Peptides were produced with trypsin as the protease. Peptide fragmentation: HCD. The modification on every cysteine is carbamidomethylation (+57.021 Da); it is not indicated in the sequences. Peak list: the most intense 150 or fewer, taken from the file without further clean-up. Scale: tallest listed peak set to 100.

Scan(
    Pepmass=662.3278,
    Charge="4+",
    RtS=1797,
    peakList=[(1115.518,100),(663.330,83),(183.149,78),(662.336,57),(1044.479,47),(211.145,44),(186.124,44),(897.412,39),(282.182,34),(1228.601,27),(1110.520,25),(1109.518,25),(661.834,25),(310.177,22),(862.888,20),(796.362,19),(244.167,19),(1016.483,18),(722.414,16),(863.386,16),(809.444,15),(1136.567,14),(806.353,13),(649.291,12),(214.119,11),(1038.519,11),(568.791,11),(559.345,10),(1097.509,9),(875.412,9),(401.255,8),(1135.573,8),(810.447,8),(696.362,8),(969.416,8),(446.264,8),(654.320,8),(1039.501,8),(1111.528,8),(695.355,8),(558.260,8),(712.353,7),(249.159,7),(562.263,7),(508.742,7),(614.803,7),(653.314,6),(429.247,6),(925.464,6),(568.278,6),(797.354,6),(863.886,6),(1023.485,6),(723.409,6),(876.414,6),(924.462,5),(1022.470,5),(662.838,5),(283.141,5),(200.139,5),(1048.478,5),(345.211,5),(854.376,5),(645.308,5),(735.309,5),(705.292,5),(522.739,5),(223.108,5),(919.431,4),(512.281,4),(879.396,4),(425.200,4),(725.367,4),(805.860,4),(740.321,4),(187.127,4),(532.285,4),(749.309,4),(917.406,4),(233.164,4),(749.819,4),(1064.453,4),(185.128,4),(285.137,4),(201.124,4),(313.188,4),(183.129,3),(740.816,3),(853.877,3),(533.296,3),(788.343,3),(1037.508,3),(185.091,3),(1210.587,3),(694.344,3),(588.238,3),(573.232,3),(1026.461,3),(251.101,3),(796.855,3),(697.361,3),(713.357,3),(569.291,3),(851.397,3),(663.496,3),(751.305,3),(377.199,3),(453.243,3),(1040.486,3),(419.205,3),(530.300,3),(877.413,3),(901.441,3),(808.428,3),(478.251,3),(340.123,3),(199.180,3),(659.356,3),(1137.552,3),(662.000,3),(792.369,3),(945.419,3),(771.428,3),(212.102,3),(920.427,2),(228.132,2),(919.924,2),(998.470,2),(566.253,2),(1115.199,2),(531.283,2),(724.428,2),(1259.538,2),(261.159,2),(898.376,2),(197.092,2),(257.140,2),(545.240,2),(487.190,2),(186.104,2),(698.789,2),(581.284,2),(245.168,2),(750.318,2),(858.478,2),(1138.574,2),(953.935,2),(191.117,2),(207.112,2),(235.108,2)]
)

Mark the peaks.
  244.17 y2
  345.21 y3
  446.26 y4
  559.35 y5
  722.41 y6
  809.44 y7
  808.43 y14^2
  1097.51 y19^2
  453.24 b4
  917.41 b8
  1259.54 b11
  698.79 b12^2
  805.86 b14^2
  862.89 b15^2
  919.43 b16^2
  1044.48 b18^2
  185.09 b2-H2O
  740.32 b13-H2O^2
  797.35 b14-NH3^2
  853.88 b15-H2O^2
  854.38 b15-NH3^2
  953.94 b17-H2O^2
  245.17 y2+i
  740.82 b13-H2O^2+i
  810.45 y7+i
  863.39 b15^2+i
  863.89 b15^2+2i
  919.92 b16^2+i
  920.43 b16^2+2i

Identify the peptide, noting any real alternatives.
* TTIHSFDDNNNHTINISYLTTPK - very strong

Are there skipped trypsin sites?
None were missed.

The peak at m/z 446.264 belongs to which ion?
The ion y4 gives the peak at m/z 446.264; it corresponds to the last 4 residues (TTPK), charge 1+.

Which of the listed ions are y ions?
y2, y3, y4, y5, y6, y7, y14 and y19.

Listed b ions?
b4, b8, b11, b12, b14, b15, b16 and b18.